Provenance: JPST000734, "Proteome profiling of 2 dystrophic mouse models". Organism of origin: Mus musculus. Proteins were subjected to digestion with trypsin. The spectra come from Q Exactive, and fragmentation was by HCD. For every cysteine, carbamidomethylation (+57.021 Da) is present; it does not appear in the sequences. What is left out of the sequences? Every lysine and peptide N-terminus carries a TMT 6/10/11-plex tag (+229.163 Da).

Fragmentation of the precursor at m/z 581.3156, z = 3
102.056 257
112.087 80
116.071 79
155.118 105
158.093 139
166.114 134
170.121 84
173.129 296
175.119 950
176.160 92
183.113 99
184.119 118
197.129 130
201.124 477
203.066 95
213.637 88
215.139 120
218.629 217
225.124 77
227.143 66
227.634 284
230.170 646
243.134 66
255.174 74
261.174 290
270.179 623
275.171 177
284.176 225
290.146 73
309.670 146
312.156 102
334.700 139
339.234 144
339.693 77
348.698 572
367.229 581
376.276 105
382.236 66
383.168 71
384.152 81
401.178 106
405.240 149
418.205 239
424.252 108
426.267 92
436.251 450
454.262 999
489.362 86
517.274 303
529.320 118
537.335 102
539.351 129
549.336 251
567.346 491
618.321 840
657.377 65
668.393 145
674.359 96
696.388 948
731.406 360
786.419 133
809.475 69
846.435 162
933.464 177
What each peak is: 175.119 = y1; 290.146 = y2; 418.205 = y3; 517.274 = y4; 618.321 = y5; 731.406 = y6; 846.435 = y7; 933.464 = y8; 367.229 = b1; 184.119 = b1^2; 454.262 = b2; 227.634 = b2^2; 567.346 = b3; 284.176 = b3^2; 696.388 = b4; 348.698 = b4^2; 809.475 = b5; 405.240 = b5^2; 158.093 = y1-17; 401.178 = y3-17; 436.251 = b2-18; 218.629 = b2-18^2; 549.336 = b3-18; 275.171 = b3-18^2; 339.693 = b4-18^2; 339.234 = a1; 426.267 = a2; 539.351 = a3; 668.393 = a4; 173.129 = SL-28 internal; 183.113 = SL-18 internal; 197.129 = LT-18 internal; 201.124 = SL internal; 203.066 = SN[Deamidated] internal; 215.139 = LT internal; 225.124 = LE-18 internal; 243.134 = LE internal; 102.056 = imm. E; 112.087 = imm. R-17; 230.170 = whole tag
Assignment: HSLELSN[Deamidated]LTVQDR
Chance of being right: 99%
Mods: deamidation on N7 | Elemental formula: C71[13C]4H125N20[15N]O26 | Calculated mass: 1740.9209 Da | Intensity explained: 79% | Bond coverage: 12 of 12 | Organism: Mus musculus